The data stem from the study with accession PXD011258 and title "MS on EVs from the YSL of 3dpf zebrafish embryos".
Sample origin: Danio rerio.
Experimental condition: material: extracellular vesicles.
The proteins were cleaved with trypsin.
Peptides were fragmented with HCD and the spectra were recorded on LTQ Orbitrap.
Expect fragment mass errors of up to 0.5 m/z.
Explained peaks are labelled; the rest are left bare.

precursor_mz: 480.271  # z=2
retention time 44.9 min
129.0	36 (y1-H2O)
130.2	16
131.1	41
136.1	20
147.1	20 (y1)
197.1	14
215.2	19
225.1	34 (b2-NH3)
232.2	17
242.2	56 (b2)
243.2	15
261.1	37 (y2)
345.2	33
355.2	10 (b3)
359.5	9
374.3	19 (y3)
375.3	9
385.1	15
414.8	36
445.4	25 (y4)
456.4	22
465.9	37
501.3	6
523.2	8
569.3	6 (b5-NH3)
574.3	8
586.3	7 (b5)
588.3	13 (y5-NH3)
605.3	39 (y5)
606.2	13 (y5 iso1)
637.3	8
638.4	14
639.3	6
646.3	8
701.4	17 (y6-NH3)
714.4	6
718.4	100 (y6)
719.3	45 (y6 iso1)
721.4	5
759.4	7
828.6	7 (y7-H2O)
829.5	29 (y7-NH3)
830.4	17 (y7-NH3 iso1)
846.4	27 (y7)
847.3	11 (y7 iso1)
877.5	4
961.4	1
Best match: IQIC[Carbamidomethyl]AINK (99%)
PTMs: carbamidomethylation on C4
Elemental formula: C41H74N12O12S
Calculated monoisotopic mass: 958.5270 Da
Explained intensity: 60%
Taxon: Danio rerio